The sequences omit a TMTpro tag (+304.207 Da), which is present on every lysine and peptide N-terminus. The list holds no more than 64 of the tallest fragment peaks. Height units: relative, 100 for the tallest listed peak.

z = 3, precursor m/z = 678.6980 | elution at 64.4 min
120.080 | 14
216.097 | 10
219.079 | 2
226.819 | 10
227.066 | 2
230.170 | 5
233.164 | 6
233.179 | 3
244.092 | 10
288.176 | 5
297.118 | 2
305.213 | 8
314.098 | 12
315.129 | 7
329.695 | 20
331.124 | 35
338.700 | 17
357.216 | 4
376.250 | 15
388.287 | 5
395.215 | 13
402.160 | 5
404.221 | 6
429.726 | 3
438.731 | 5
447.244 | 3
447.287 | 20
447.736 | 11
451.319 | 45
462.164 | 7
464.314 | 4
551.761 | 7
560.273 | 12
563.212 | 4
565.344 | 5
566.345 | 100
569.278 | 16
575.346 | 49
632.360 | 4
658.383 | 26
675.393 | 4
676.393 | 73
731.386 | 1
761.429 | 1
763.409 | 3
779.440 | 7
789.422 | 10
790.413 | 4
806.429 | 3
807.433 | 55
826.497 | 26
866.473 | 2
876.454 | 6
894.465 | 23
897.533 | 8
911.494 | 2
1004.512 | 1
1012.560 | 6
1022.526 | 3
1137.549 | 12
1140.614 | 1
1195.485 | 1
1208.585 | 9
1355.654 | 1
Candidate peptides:
#1 AAQTMSQDAFIDK (confidence 0.99)
Modified residues: only the fixed ones
Elemental formula: C76[13C]14H146N18[15N]4O28S
Theoretical neutral mass: 2033.0749 Da
Precursor error: -1.3 ppm
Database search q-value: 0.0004
From protein: Uncharacterized protein (Bd2932, Q6MJ51)
Species: Bdellovibrio bacteriovorus
Precursor neutral mass: 2033.072 Da
Order taken from the database: none
Fragment annotation: 120.080 imm(F), 216.097 internal-SQ, 219.079 internal-MS, 244.092 internal-QD, 305.213 intact tag, 315.129 internal-QDA, 331.124 internal-SQD, 376.250 b1, 402.160 internal-SQDA, 447.287 b2, 451.319 y1, 462.164 internal-MSQD, 566.345 y2, 575.346 b3, 658.383 b4-H2O, 676.393 b4, 779.440 a5, 789.422 b5-H2O, 790.413 b5-NH3, 807.433 b5, 826.497 y4, 866.473 a6, 876.454 b6-H2O, 894.465 b6, 897.533 y5, 1004.512 b7-H2O, 1012.560 y6, 1022.526 b7, 1137.549 b8, 1140.614 y7, 1208.585 b9, 1355.654 b10

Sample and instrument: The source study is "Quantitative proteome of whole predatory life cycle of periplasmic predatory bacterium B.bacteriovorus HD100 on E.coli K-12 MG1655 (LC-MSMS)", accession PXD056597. The sample comes from Bdellovibrio bacteriovorus HD100. The sample: strain: HD100 and K-12 MG1655; material: cell pellet; genotype: wild type; medium: Ca/HEPES buffer. Enzyme: trypsin. Mass spectrometer: Orbitrap Fusion Lumos.